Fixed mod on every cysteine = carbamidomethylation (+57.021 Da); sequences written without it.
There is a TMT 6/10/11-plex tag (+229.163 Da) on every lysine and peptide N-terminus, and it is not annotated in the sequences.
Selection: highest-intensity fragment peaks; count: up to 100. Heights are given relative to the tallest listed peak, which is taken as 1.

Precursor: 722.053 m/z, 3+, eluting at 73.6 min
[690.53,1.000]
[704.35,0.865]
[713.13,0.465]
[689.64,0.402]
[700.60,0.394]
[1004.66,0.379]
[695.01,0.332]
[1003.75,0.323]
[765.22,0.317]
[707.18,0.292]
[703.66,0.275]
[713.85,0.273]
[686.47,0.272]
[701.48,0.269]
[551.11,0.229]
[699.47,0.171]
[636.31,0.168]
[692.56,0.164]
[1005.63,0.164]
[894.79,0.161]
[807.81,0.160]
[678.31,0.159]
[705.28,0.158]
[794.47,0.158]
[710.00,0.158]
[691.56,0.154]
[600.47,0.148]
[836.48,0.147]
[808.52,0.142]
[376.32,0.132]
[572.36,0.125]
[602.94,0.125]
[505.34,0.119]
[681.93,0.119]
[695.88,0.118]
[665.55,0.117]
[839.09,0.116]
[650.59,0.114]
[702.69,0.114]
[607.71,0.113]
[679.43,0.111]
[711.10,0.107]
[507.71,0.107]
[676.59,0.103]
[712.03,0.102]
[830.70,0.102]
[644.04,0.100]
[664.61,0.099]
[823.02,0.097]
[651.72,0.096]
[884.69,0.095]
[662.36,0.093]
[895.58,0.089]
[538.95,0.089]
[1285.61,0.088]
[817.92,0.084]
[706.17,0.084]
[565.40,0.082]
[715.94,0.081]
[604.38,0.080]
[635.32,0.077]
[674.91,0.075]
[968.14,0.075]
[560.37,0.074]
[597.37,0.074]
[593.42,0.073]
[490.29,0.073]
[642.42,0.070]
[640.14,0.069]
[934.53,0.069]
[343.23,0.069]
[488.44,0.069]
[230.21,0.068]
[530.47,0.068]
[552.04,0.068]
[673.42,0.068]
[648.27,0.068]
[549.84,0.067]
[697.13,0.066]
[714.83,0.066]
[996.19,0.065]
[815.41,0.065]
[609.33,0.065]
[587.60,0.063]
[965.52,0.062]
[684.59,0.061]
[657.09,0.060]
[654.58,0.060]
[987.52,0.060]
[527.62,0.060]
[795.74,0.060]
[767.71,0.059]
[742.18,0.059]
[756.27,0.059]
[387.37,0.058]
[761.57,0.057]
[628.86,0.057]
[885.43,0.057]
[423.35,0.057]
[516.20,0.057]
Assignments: {"y1": 376.32, "y2": 505.34, "y3": 636.31, "y5": 836.48, "y6": 965.52, "y11++": 839.09, "b3++": 423.35, "b7++": 600.47, "b9++": 700.60, "y12+++ or y9-H2O++": 602.94, "y4 or b10++": 765.22}
Peptide call: EEKPAGEEAEMEK
Est. probability: 99%
Competing matches: none found
Molecular formula: C84[13C]12H157N18[15N]3O32S | Monoisotopic mass: 2163.1338 Da | Cleavages seen: 8 of 12 | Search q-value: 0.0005 | Protein's organism: Homo sapiens | Neutral mass: 2163.137 Da | Residues the ladder does not order: E1-E2, P4-E7

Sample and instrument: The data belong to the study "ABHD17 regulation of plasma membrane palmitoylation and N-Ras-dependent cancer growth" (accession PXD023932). Species: Homo sapiens. The sample: strain: OCI-AML3; material: cells. Proteolysis: trypsin. Peptide fragmentation: CID. Fragment masses are of low resolution, good to about 0.5 m/z.